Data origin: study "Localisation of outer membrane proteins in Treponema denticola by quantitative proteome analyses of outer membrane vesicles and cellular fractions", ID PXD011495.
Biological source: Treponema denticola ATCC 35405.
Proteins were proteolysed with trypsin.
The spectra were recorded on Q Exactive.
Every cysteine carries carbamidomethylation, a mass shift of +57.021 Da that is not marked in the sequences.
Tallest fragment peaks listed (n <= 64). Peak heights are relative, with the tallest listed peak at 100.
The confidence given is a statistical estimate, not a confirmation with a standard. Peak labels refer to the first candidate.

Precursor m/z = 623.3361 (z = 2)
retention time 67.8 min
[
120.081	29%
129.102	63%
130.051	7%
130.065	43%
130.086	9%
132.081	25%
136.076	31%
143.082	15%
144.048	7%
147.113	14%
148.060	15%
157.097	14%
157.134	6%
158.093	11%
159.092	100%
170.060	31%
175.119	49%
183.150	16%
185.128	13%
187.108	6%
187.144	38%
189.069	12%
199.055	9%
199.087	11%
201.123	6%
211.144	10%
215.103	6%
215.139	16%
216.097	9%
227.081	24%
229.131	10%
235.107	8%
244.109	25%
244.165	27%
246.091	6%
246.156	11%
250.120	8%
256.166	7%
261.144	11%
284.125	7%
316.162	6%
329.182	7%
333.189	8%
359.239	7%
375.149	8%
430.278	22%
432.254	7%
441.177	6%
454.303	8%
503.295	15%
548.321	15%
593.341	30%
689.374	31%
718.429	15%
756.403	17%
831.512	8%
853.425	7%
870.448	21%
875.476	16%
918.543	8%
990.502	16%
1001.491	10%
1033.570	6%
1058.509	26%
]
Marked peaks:
ion	m/z
a2	129.102
b2	157.097
y1-NH3	158.093
Imm-W	159.092
y1	175.119
y2-NH3	229.131
y2	246.156
b3	256.166
y3-NH3	316.162
AVSA internal	329.182
y3	333.189
y4	432.254
y5	503.295
y6	689.374
y8	875.476
y9	990.502
Matches:
#1 GVVDSVWAVSAR | secure
Intensity explained: 34%
Bond coverage: 9 of 11
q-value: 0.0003